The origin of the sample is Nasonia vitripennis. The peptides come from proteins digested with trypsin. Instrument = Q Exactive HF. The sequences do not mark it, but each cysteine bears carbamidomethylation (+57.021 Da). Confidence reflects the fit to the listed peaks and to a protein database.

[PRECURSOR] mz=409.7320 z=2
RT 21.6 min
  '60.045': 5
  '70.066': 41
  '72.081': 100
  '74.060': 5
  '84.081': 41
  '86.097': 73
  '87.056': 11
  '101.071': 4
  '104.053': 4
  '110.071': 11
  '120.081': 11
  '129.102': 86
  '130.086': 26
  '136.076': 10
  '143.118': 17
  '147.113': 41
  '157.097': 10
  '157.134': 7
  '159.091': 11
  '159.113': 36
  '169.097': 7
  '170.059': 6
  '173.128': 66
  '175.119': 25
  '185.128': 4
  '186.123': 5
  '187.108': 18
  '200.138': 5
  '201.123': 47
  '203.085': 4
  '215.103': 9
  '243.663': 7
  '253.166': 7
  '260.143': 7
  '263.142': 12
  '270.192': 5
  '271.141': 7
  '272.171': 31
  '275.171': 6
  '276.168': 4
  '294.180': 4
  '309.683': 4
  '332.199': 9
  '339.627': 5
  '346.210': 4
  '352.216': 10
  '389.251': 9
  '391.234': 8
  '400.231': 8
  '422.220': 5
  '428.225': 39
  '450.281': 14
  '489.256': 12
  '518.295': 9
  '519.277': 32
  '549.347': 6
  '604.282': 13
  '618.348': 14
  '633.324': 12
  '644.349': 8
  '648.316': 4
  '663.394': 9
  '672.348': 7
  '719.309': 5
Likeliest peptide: SIVPSTSK, 55%; DRGVPFK, 10%
Precursor neutral mass: 817.449 Da
Explained peaks for the leading candidate: a1 = 60.045; imm(P) = 70.066; imm(V) = 72.081; imm(T) = 74.060; imm(K-NH3) = 84.081; imm(L/I) = 86.097; y1-H2O = 129.102; y1-NH3 = 130.086; y1 = 147.113; a2 = 173.128; b2 = 201.123; y5++ = 260.143; y6++ = 309.683; y4 = 422.220; y5 = 519.277; y6 = 618.348; b7 = 672.348
Probably mixed in: GVNVFKR/2 at m/z 410.25, with b2 = 157.097; y1 = 175.119; b3 = 271.141; y3 = 450.281; y4 = 549.347; y5 = 663.394